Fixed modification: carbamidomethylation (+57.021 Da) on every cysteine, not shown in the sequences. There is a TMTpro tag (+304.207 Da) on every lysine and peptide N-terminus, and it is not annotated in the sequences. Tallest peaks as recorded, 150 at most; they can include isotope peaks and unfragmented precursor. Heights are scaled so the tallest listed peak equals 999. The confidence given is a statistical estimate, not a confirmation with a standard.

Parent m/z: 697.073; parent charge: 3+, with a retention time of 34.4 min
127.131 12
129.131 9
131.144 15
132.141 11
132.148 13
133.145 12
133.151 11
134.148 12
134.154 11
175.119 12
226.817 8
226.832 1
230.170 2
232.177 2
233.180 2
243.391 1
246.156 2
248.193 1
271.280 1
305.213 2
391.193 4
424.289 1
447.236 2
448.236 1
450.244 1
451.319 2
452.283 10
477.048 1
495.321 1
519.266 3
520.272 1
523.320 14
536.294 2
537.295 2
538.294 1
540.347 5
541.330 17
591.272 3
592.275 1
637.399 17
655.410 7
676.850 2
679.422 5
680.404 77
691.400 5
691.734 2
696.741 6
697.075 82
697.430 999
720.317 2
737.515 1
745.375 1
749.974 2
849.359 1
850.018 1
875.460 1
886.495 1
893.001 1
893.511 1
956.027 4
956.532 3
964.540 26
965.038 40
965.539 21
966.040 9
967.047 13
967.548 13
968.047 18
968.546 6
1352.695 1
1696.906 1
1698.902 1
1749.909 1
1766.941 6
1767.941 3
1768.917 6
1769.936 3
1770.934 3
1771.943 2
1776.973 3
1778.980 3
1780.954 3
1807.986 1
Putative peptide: KAKEEAESER
Confidence: good, 90%
Not ruled out: none close
Intensity explained: 14%
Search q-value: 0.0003
From protein: Uncharacterized protein (Bd2697, Q6MJS2)
Stretches of unproven order: A2-K3, A6-E7, S8-E9
Fragment annotation: y1 at 175.119 | y3 at 391.193 | y5 at 591.272 | y6 at 720.317 | y7 at 849.359 | y9 at 1352.695 | y9++ at 676.850 | b1 at 737.515 | b5++ at 749.974 | b7++ at 850.018 | prec-NH3+++ at 691.400 | prec+++ at 697.075 | intact tag at 305.213 | reporter ion at 127.131 | reporter ion at 129.131 | reporter ion at 131.144 | reporter ion at 132.141 | reporter ion at 132.148 | reporter ion at 133.145 | reporter ion at 133.151 | reporter ion at 134.148 | reporter ion at 134.154 | y5 13C at 592.275 | prec-NH3+++ 13C at 691.734

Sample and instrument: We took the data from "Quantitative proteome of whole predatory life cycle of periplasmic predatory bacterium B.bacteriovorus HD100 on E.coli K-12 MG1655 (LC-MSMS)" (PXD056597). The sample is from Bdellovibrio bacteriovorus HD100. The sample: strain: HD100 and K-12 MG1655; material: cell pellet; genotype: wild type; medium: Ca/HEPES buffer. The protein sample was treated with trypsin for digestion. Spectrometer: Orbitrap Fusion Lumos.